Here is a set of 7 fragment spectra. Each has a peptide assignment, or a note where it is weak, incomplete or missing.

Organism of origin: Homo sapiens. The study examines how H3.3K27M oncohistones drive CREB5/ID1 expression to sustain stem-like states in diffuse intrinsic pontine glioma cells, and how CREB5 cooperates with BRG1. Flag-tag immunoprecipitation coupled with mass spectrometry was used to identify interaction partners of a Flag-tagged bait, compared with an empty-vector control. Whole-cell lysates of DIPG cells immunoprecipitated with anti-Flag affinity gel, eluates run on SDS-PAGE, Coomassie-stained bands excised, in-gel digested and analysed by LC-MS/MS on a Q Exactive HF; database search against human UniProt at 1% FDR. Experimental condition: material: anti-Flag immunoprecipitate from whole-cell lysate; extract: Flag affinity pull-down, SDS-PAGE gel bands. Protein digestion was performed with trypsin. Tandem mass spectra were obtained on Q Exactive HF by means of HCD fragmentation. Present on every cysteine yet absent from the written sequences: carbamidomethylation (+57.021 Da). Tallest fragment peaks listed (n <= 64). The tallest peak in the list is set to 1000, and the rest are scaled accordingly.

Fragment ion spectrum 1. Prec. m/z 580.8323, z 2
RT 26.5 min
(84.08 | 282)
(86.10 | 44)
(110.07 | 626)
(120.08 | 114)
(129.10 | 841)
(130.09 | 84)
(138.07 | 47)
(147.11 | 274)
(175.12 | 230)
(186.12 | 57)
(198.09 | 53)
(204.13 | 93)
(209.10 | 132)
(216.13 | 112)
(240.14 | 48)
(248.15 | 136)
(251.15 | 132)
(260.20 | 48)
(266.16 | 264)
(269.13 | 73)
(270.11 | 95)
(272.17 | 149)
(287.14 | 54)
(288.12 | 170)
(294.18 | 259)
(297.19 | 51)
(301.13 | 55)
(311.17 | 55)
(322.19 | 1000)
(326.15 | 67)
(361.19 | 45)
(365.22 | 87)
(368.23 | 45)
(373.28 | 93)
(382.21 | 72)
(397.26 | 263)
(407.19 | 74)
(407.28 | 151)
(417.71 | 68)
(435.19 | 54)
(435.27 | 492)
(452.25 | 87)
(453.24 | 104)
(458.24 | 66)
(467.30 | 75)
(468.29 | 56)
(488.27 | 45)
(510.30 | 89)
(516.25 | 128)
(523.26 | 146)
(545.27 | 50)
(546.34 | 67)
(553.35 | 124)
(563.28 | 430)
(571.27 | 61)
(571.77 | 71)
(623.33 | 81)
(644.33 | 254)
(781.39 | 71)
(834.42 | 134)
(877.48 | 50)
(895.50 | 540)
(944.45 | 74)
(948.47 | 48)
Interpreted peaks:
129.10 y(1)-H2O
110.07 H immonium
895.50 y(8)
84.08 K-NH3 immonium
147.11 y(1)
266.16 b(2)
248.15 b(2)-H2O
216.13 y(2)-H2O
130.09 y(1)-NH3
458.24 y(4)
877.48 y(8)-H2O
86.10 L/I immonium
Best hit: HKPNLLSHSK
Certainty: 0.90
Competing matches: -
Mass error: +3.3 ppm
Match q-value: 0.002
Source protein: DNA-binding protein REPIN1 (REPIN1, Q9BWE0)
Residues: 303-312

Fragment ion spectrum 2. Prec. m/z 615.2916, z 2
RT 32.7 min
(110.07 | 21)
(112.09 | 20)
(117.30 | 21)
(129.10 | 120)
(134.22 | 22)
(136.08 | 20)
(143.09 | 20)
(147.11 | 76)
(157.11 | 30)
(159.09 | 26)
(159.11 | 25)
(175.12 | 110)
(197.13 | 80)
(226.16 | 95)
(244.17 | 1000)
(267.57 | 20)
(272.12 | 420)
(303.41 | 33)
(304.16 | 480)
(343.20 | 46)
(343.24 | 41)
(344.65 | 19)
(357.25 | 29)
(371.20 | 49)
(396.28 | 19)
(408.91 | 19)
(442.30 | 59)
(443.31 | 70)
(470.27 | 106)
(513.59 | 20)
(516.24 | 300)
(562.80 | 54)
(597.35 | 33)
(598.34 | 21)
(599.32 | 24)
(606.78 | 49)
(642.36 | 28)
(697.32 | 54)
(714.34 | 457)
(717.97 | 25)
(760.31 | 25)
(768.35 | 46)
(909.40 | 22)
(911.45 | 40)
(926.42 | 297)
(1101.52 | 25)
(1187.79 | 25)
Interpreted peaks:
304.16 y(2)
714.34 b(6)
516.24 y(4)
926.42 b(8)
175.12 y(1)
470.27 b(4)
697.32 b(6)-NH3
606.78 prec-NH3(2+)
157.11 y(1)-H2O
760.31 y(6)
599.32 b(5)
909.40 b(8)-NH3
112.09 R-NH3 immonium
Best hit: RVVDEDPDER
Certainty: 0.98
Competing matches: -
Mass error: +0.2 ppm
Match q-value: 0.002
Source protein: Cyclic AMP-responsive element-binding protein 5 (CREB5, Q02930)
Residues: 368-377

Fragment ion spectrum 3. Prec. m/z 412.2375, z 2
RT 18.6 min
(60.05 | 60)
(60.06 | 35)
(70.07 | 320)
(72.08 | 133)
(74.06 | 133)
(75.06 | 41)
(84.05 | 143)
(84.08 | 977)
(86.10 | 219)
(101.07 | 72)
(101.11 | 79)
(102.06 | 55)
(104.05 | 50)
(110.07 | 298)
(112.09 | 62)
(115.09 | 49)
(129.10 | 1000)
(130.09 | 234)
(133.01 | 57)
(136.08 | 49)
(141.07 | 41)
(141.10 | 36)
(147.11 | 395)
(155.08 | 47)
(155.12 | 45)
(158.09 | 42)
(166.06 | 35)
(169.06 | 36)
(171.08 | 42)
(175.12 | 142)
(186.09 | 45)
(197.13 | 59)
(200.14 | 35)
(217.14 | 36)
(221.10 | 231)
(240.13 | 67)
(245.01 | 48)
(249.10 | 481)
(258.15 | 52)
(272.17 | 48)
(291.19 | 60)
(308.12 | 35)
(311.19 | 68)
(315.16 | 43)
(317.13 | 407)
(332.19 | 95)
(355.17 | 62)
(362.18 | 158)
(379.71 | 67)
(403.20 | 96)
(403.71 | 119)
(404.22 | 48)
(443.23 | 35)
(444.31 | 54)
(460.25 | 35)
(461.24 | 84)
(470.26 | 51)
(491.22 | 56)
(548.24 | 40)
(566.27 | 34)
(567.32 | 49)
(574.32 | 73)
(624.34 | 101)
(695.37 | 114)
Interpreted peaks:
129.10 y(1)-H2O
84.08 K-NH3 immonium
147.11 y(1)
70.07 P immonium
130.09 y(1)-NH3
84.05 E-H2O immonium
695.37 y(7)
624.34 y(6)
101.11 a(1)
240.13 b(3)-NH3
102.06 E immonium
258.15 y(2)-H2O
470.26 y(4)
567.32 y(5)
200.14 b(2)
Best hit: KAGPPPEK
Certainty: 0.99
Competing matches: -
Mass error: +0.6 ppm
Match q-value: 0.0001
Source protein: Heterogeneous nuclear ribonucleoprotein U-like protein 1 (HNRNPUL1, Q9BUJ2)
Residues: 600-607

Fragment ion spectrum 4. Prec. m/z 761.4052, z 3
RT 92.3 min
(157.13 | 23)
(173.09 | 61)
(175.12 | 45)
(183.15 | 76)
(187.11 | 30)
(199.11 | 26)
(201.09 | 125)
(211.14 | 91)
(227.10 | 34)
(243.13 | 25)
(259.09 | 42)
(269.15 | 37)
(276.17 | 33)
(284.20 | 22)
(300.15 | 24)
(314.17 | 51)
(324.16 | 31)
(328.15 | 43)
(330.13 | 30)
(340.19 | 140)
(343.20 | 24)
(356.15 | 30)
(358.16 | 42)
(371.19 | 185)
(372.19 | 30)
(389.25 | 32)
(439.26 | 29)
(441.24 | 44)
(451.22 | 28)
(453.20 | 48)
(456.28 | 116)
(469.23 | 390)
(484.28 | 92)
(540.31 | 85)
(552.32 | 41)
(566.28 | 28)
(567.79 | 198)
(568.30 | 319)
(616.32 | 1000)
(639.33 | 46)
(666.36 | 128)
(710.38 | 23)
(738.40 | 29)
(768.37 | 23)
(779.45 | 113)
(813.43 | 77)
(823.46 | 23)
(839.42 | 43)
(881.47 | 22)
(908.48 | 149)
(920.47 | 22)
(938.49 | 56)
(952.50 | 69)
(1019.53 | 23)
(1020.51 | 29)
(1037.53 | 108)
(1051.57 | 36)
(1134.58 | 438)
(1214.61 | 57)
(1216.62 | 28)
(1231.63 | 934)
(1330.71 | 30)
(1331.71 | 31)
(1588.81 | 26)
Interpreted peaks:
616.32 y(10)(2+)
1231.63 y(10)
1134.58 y(9)
469.23 int. PLEE
568.30 int. PLEEV
567.79 y(9)(2+)
371.19 b(4)
908.48 y(7)
340.19 int. PLE
666.36 y(5)
201.09 b(2)
456.28 a(5)
779.45 y(6)
1037.53 y(8)
484.28 b(5)
211.14 int. IP
183.15 int. IP-CO
952.50 b(9)
173.09 a(2)
1214.61 y(10)-NH3
314.17 b(3)
453.20 int. PPEE
175.12 y(1)
259.09 int. EE
358.16 int. EEV
552.32 y(4)
1051.57 b(10)
227.10 int. PE
276.17 y(2)
389.25 y(3)
324.16 int. PPE
1331.71 y(11) M+1
356.15 int. PEE
1330.71 y(11)
1020.51 y(8)-NH3
566.28 int. PPEEI
199.11 int. PE-CO
243.13 int. EL
343.20 a(4)
300.15 int. ELG
1019.53 y(8)-H2O
823.46 b(8)
284.20 int. LGI
Best hit: AELGIPLEEVPPEEINYLTR
Certainty: 0.99
Competing matches: -
Mass error: +4.2 ppm
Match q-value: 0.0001
Source protein: Isopentenyl-diphosphate Delta-isomerase 1 (IDI1, Q13907)
Residues: 114-133

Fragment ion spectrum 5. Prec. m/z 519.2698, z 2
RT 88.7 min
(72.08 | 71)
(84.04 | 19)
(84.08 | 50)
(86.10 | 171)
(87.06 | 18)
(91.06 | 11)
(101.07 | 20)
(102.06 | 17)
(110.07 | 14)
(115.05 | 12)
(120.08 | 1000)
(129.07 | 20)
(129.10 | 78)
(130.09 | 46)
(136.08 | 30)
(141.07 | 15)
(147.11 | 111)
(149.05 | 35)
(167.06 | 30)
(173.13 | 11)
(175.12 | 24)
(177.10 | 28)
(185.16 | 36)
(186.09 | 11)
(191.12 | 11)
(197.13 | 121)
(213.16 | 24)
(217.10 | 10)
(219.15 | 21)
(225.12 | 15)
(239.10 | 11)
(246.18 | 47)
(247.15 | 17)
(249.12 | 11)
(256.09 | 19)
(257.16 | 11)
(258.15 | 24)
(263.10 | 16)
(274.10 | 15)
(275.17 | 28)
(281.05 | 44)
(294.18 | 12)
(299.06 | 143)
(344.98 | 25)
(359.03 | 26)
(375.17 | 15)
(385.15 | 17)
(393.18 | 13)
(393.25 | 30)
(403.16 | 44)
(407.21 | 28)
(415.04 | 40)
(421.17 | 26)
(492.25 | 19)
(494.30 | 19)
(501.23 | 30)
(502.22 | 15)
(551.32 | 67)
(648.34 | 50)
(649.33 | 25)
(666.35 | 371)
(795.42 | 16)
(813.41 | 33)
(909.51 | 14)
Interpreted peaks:
86.10 L/I immonium
197.13 a(2)
147.11 y(1)
129.10 y(1)-H2O
84.08 K-NH3 immonium
648.34 b(6)
130.09 y(1)-NH3
813.41 y(8)
275.17 y(3)
407.21 y(8)(2+)
258.15 y(3)-NH3
101.07 Q immonium
84.04 a(1)
225.12 b(2)
257.16 y(3)-H2O
Best hit: [Gln->pyro-Glu]-QIQTPPDAGK
Certainty: 0.50
Competing matches: -

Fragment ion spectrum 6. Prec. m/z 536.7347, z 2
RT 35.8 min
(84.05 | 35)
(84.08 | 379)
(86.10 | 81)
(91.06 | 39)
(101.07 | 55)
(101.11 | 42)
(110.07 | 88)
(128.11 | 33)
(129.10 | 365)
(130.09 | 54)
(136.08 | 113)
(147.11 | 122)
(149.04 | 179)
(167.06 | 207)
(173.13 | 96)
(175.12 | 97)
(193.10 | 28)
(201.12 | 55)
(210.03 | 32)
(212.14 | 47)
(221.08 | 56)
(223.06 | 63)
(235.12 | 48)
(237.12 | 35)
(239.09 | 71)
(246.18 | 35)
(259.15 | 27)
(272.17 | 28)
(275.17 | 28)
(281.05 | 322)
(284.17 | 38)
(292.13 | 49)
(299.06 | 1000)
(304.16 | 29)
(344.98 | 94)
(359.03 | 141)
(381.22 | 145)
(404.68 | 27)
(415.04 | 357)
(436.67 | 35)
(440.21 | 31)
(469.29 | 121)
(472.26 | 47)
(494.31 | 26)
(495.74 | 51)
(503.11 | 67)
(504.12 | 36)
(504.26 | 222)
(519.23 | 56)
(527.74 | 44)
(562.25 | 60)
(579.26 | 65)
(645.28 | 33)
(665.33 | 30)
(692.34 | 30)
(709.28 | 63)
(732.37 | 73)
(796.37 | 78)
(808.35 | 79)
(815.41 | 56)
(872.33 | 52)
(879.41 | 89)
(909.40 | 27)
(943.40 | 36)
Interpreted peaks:
136.08 Y immonium
175.12 y(1)
173.13 a(2)
808.35 y(6)-CH4SO
709.28 y(5)
562.25 y(4)
201.12 b(2)
872.33 y(6)
84.05 E-H2O immonium
436.67 y(6)(2+)
645.28 y(5)-CH4SO
304.16 y(2)
404.68 y(6)-CH4SO(2+)
909.40 y(7)-CH4SO
Best hit: VTYM[Oxidation]EEER
Certainty: 0.90
Competing matches: -
Mass error: +0.5 ppm
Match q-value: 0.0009
Source protein: Heat shock 70 kDa protein 4 (HSPA4, P34932)
Residues: 103-110

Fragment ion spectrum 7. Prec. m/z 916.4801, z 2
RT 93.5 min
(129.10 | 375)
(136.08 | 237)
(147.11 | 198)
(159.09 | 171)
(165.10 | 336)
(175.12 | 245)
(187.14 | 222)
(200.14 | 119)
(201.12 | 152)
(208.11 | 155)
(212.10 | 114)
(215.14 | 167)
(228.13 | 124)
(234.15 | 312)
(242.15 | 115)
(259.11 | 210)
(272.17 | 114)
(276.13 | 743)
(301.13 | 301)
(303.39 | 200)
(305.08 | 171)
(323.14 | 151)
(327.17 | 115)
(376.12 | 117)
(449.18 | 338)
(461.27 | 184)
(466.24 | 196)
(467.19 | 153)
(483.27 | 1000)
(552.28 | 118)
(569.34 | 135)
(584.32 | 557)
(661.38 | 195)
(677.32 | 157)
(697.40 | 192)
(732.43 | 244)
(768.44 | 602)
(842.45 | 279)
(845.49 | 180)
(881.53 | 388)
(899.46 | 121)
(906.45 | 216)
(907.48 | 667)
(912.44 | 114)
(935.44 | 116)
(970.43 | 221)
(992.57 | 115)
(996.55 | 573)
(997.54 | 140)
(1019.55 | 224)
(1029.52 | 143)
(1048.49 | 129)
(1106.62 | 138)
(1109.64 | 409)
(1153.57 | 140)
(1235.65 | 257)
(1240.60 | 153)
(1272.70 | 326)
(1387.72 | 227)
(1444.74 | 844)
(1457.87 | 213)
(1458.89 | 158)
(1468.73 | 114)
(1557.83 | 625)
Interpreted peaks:
907.48 prec-H2O(2+)
129.10 y(1)-H2O
234.15 y(2)
1235.65 y(11)
732.43 y(7)
970.43 b(9)-NH3
147.11 y(1)
661.38 y(6)
461.27 y(4)
845.49 y(8)
208.11 b(2)-H2O
1240.60 b(12)-H2O
467.19 b(5)-NH3
323.14 b(3)-NH3
1153.57 b(11)-H2O
1106.62 y(10)
992.57 y(9)
1468.73 b(14)-NH3
Best hit: QPNSGIENFLASLNISK
Certainty: 0.99
Competing matches: -
Mass error: -1.1 ppm
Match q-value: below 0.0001
Source protein: 5'-3' exoribonuclease 1 (XRN1, Q8IZH2)
Residues: 1313-1329